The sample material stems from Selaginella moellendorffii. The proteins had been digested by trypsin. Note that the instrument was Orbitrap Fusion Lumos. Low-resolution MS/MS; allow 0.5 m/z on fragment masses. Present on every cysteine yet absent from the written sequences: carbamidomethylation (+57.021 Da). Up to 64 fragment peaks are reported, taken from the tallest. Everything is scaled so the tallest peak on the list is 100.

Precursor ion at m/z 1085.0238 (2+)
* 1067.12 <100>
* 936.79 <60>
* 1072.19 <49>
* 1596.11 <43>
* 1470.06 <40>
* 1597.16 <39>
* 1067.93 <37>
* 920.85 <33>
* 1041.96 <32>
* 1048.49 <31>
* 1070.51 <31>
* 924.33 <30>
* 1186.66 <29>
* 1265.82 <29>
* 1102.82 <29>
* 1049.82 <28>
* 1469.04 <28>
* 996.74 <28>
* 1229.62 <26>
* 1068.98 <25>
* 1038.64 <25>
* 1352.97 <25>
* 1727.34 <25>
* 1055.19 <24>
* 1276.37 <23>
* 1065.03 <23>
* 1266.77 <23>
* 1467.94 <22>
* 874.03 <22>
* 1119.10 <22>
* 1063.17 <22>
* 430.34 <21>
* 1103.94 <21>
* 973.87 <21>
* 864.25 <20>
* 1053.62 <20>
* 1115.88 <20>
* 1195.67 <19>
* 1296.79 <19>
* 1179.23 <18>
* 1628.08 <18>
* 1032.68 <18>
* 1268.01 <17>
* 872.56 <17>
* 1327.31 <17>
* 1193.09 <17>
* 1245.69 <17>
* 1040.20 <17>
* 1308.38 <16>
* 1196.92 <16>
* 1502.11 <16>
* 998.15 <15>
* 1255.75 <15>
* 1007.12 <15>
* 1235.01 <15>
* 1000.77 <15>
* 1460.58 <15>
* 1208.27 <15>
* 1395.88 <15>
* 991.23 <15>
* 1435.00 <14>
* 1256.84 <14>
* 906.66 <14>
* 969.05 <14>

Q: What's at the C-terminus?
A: Arginine, symbol R.

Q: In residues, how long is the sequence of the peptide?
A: A total of 20 residues.

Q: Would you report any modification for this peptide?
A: No, none.

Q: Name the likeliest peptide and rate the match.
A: DTIIMGADSYETEAEIAALR
ID confidence: 99%
Alternatives: -

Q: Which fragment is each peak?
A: 430.34 y4; 864.25 y16^2; 872.56 y8; 920.85 y17^2; 973.87 y9; 1049.82 b10-H2O; 1102.82 y10; 1103.94 y10 iso1; 1196.92 b11; 1265.82 y11; 1266.77 y11 iso1; 1352.97 y12; 1467.94 y13; 1596.11 y15; 1597.16 y15 iso1

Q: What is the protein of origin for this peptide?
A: Glucose-1-phosphate adenylyltransferase (SELMODRAFT_149205, D8RRG9), residues 445 to 464; the same sequence is also encoded elsewhere (other genes: 1).

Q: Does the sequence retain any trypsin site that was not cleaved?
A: Missed cleavages: none.

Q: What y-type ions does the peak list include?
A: y4, y8, y9, y10, y11, y12, y13, y15, y16 and y17.

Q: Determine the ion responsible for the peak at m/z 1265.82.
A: The identity of the m/z 1265.82 peak is y11: the last 11 residues (YETEAEIAALR), charge 1+.